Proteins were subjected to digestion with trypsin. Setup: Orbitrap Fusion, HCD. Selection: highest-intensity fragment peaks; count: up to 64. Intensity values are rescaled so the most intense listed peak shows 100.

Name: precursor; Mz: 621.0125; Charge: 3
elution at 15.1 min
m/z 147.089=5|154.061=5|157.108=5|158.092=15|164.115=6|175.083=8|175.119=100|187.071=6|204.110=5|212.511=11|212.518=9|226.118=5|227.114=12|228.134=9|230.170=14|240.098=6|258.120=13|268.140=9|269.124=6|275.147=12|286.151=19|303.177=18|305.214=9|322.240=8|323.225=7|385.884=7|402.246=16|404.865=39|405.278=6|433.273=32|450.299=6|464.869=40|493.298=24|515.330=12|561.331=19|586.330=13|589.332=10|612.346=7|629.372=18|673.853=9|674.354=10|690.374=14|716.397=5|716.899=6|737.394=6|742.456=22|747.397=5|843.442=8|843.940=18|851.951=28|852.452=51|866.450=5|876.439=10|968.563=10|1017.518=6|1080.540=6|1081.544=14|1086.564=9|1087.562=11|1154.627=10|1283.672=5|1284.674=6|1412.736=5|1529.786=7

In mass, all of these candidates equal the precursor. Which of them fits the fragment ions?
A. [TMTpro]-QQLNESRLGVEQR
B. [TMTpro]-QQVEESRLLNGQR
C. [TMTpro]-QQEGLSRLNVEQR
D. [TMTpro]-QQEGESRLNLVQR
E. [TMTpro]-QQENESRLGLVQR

Best fit: D
b and y ions matched: 4 for A, 4 for B, 7 for C, 14 for D and 9 for E.

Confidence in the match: very high
Peak assignments: 175.119 is y1 | 303.177 is y2 | 402.246 is y3 | 515.330 is y4 | 629.372 is y5 | 742.456 is y6 | 493.298 is y8 2+ | 586.330 is y10 2+ | 433.273 is b1 | 561.331 is b2 | 690.374 is b3 | 747.397 is b4 | 876.439 is b5 | 673.853 is b9 2+ | 157.108 is y1-H2O | 158.092 is y1-NH3 | 286.151 is y2-NH3 | 612.346 is y5-NH3 | 968.563 is y8-NH3 | 1154.627 is y10-NH3 | 1283.672 is y11-NH3 | 405.278 is a1 | 187.071 is internal EG | 228.134 is internal LN | 305.214 is intact tag | 674.354 is b9 2+ M+1 | 1284.674 is y11-NH3 M+1